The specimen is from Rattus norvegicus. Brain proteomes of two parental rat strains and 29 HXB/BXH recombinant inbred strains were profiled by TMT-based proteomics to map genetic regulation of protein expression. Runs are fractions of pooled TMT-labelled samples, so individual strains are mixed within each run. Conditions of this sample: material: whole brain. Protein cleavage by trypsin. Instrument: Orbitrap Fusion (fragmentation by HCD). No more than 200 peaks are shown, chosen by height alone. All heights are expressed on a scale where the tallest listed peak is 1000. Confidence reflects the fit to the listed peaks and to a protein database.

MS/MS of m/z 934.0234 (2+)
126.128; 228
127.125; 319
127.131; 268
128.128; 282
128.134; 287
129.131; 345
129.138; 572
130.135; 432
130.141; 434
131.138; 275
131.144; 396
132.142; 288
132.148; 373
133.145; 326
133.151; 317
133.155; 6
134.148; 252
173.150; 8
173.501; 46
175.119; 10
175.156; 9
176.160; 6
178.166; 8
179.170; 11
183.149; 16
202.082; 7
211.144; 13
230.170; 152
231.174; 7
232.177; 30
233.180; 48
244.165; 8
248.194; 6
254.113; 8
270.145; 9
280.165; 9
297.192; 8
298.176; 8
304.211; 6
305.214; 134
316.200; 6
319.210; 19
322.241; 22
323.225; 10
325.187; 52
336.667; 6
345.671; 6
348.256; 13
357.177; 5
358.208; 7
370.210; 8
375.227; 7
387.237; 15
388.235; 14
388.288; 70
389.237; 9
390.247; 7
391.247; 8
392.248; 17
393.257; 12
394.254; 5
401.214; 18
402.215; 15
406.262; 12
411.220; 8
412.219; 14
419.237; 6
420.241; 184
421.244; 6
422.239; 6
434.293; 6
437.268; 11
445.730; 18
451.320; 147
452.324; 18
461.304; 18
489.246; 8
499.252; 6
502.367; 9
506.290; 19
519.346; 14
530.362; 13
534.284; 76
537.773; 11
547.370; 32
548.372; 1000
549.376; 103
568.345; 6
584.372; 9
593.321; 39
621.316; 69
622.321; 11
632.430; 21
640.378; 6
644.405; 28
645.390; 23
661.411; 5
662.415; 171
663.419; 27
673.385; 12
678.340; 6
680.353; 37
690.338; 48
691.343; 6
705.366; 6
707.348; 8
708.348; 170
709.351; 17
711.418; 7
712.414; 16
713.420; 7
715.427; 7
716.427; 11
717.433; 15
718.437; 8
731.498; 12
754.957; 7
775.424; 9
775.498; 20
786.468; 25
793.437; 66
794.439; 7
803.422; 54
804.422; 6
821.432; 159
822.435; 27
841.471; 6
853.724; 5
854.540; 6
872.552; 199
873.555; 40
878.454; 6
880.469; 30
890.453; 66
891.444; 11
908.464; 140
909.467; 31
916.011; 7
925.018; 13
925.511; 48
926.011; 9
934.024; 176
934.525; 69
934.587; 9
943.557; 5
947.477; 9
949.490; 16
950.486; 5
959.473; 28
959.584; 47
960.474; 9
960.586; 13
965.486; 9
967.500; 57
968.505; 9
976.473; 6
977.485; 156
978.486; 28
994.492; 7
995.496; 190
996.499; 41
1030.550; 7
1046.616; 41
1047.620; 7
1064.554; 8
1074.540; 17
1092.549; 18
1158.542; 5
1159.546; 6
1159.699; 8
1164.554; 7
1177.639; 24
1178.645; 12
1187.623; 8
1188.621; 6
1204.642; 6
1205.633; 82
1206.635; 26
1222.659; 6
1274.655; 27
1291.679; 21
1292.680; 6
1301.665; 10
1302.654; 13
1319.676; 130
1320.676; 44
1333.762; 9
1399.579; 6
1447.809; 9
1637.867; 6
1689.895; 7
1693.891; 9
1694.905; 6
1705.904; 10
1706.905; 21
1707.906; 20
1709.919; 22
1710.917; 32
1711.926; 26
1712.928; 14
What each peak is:
451.320	y1 +K(tmtpro)
548.372	y2 +P
662.415	y3 +N
775.498	y4 +L
872.552	y5 +P
959.584	y6 +S
1046.616	y7 +S
1159.699	y8 +L
1333.762	y10 +SS
1447.809	y11 +N
420.241	b1 +(tmtpro)-D
534.284	b2 +N
621.316	b3 +S
708.348	b4 +S
821.432	b5 +L
908.464	b6 +S
995.496	b7 +S
1092.549	b8 +P
1205.633	b9 +L
1319.676	b10 +N
434.293	y1-17
530.362	y2-18
644.405	y3-18
645.390	y3-17
690.338	b4-18
803.422	b5-18
890.453	b6-18
891.444	b6-17
977.485	b7-18
1074.540	b8-18
1187.623	b9-18
1301.665	b10-18
1302.654	b10-17
392.248	a1
506.290	a2
593.321	a3
680.353	a4
793.437	a5
880.469	a6
967.500	a7
1064.554	a8
1177.639	a9
1291.679	a10
925.018	precursor-18(2+)
925.511	precursor-17(2+)
934.024	precursor(2+)
183.149	int. PL-28
202.082	int. NS
211.144	int. PL
280.165	int. SPL-18
298.176	int. SPL
325.187	int. PLN
412.219	int. SPLN
422.239	int. PLNP
305.214	cleaved tag
126.128	reporter
127.125	reporter
127.131	reporter
128.128	reporter
128.134	reporter
129.131	reporter
129.138	reporter
130.135	reporter
130.141	reporter
131.138	reporter
131.144	reporter
132.142	reporter
132.148	reporter
133.145	reporter
133.151	reporter
133.155	reporter
134.148	reporter
421.244	b1 iso1
452.324	y1 iso1
549.376	y2 iso1
622.321	b3 iso1
663.419	y3 iso1
691.343	b4-18 iso1
709.351	b4 iso1
794.439	a5 iso1
804.422	b5-18 iso1
822.435	b5 iso1
873.555	y5 iso1
909.467	b6 iso1
926.011	precursor-17(2+) iso1
934.525	precursor(2+) iso1
960.586	y6 iso1
968.505	a7 iso1
978.486	b7-18 iso1
996.499	b7 iso1
1047.620	y7 iso1
1178.645	a9 iso1
1188.621	b9-18 iso1
1206.635	b9 iso1
1292.680	a10 iso1
1320.676	b10 iso1
Best candidate: (tmtpro)-DNSSLSSPLNPK(tmtpro), probability 99%
Mods: a TMTpro tag on the N-terminus and a TMTpro tag on K12; Bond coverage: 11 of 11; Observed mass: 1866.032 Da